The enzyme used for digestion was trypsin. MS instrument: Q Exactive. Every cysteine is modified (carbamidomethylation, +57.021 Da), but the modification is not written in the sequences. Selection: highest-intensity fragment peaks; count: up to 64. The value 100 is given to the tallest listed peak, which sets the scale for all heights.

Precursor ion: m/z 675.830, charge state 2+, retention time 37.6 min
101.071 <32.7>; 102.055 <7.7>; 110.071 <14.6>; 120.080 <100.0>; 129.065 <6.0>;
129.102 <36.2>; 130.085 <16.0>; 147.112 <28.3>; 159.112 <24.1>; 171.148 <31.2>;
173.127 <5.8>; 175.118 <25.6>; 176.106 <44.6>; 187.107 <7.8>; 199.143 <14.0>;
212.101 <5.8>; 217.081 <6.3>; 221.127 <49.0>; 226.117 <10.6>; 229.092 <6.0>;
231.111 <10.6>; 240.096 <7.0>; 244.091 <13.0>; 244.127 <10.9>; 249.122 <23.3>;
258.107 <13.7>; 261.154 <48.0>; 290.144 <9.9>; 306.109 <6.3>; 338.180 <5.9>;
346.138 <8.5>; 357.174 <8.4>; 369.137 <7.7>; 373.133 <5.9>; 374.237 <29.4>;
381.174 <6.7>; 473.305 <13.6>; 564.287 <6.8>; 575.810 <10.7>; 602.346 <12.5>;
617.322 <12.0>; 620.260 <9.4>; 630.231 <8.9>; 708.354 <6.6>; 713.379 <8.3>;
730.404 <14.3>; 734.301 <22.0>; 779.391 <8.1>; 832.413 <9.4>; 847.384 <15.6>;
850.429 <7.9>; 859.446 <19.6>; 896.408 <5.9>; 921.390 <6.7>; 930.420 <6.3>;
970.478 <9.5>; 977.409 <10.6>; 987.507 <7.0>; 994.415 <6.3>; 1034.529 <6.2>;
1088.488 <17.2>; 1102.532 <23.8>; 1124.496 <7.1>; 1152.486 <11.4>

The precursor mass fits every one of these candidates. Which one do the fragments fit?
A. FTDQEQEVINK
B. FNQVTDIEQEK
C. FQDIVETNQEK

A, which is FTDQEQEVINK. How many b and y ions does each candidate match? 11 for A, 1 for B and 1 for C.

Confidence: near certain, 99%
Marked peaks: 101.071 = imm(Q), 102.055 = imm(E), 120.080 = imm(F), 129.102 = y1-H2O, 130.085 = y1-NH3, 147.112 = y1, 217.081 = internal-TD, 221.127 = a2, 231.111 = b2-H2O, 240.096 = internal-QE-H2O, 244.091 = internal-DQ, 244.127 = y2-NH3, 249.122 = b2, 258.107 = internal-QE, 261.154 = y2, 346.138 = b3-H2O, 357.174 = internal-QEV, 373.133 = internal-DQE, 374.237 = y3, 473.305 = y4, 602.346 = y5, 713.379 = y6-NH3, 730.404 = y6, 859.446 = y7, 970.478 = y8-NH3, 977.409 = b8, 987.507 = y8, 1102.532 = y9
Likely also present: NNGGCAAMETLSK, 2+, precursor 676.80. Ions: 229.092 = b2, 708.354 = y6, 779.391 = y7, 850.429 = y8, 1124.496 = y11